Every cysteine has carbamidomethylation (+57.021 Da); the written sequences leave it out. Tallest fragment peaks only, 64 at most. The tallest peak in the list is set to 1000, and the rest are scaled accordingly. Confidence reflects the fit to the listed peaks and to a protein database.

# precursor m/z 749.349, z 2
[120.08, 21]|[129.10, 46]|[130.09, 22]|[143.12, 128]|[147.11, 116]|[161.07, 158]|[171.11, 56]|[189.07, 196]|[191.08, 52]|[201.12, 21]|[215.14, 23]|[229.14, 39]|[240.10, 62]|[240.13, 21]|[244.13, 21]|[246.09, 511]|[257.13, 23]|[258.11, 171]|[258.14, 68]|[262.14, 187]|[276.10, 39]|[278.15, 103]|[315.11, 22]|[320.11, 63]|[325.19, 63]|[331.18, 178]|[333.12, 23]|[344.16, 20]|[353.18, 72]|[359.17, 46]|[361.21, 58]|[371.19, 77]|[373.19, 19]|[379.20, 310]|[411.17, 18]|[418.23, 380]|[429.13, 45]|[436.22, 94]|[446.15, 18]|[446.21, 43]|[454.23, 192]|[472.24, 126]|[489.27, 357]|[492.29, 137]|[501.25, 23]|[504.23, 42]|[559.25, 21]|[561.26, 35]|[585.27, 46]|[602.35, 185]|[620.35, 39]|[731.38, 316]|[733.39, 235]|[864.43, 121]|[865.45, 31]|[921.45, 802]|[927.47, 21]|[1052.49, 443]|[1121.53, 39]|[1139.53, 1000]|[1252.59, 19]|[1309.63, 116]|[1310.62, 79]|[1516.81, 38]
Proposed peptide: GMGLSMGMMLAGVDK
Posterior probability: 0.99
Formula: C61H108N16O19S4; Monoisotopic mass: 1496.6859 Da; Share of listed intensity explained: 72%; Cleavages seen: 13 of 14; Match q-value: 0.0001; Observed mass: 1496.683 Da; Order not shown by the fragments: G1-M2
Fragment ions: 1139.53 -> y11, 921.45 -> y9, 246.09 -> b3, 1052.49 -> y10, 418.23 -> y4, 489.27 -> y5, 733.39 -> y7, 189.07 -> b2, 262.14 -> y2, 602.35 -> y6, 331.18 -> a4, 161.07 -> a2, 143.12 -> internal GL-CO, 472.24 -> y5-NH3, 864.43 -> y8, 147.11 -> y1, 1309.63 -> y13, 258.14 -> internal GLS, 320.11 -> internal MGM, 361.21 -> y3, 171.11 -> internal GL, 129.10 -> y1-H2O, 359.17 -> b4, 446.21 -> b5, 276.10 -> internal SMG, 1121.53 -> y11-H2O, 561.26 -> y11-H2O^2, 130.09 -> y1-NH3, 244.13 -> y2-H2O, 201.12 -> internal LS, 240.13 -> internal GLS-H2O, 373.19 -> internal MLAG

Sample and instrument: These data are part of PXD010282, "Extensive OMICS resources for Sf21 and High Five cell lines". Species in the dataset: Spodoptera frugiperda and Trichoplusia ni. The sample: strain: High Five; material: cells; extract: tryptic peptides, high pH reversed-phase prefractionated; method: MaxQuant Andromeda peak list, HCD FTMS. The peptides come from proteins digested with trypsin. Charge deconvolution was applied to those fragments whose charge was readable.